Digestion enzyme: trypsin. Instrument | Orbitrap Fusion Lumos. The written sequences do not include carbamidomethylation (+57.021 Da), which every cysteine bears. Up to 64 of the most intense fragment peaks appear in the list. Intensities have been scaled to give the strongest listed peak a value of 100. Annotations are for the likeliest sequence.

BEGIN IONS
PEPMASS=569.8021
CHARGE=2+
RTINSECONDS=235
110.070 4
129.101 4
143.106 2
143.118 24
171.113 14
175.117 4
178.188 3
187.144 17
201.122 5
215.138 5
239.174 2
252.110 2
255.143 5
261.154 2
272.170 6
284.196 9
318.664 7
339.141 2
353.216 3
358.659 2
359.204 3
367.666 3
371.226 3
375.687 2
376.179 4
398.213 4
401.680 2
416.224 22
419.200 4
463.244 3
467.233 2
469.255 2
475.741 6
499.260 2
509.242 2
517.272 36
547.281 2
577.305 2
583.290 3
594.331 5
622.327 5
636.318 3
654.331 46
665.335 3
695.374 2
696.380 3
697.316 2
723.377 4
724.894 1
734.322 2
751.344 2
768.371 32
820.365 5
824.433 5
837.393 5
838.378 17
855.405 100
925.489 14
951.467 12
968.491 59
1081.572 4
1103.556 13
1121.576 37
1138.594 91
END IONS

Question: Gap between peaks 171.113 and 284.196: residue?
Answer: A residue mass of 113.084, that of leucine or isoleucine (L/I), matches the observed gap of 113.083.

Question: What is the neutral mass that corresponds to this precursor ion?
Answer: From (m/z − 1.00728) × 2 we get 1137.590 Da.

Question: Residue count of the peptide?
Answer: Peptide length = 11 residues.

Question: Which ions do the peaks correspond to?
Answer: 175.117 (y1) | 272.170 (y2) | 359.204 (y3) | 416.224 (y4) | 517.272 (y5) | 654.331 (y6) | 768.371 (y7) | 855.405 (y8) | 968.491 (y9) | 1081.572 (y10) | 171.113 (b2) | 284.196 (b3) | 371.226 (b4) | 622.327 (b6) | 723.377 (b7) | 255.143 (y2-NH3) | 398.213 (y4-H2O) | 499.260 (y5-H2O) | 636.318 (y6-H2O) | 318.664 (y6-H2O^2+) | 751.344 (y7-NH3) | 375.687 (y7-H2O^2+) | 376.179 (y7-NH3^2+) | 837.393 (y8-H2O) | 838.378 (y8-NH3) | 419.200 (y8-H2O^2+) | 951.467 (y9-NH3) | 475.741 (y9-H2O^2+) | 353.216 (b4-H2O) | 143.118 (a2) | 594.331 (a6) | 1138.594 (parent) | 201.122 (internal LS) | 252.110 (internal NH) | 339.141 (internal SNH) | 110.070 (H immonium)

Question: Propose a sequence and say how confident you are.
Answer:
- GLLSNHTGSPR - firm
Probable co-eluting peptide: TLTGALNAHNK, 2+, precursor 570.31. Ions: 215.138 (b2) | 261.154 (y2) | 583.290 (y5) | 696.380 (y6) | 824.433 (y8) | 925.489 (y9)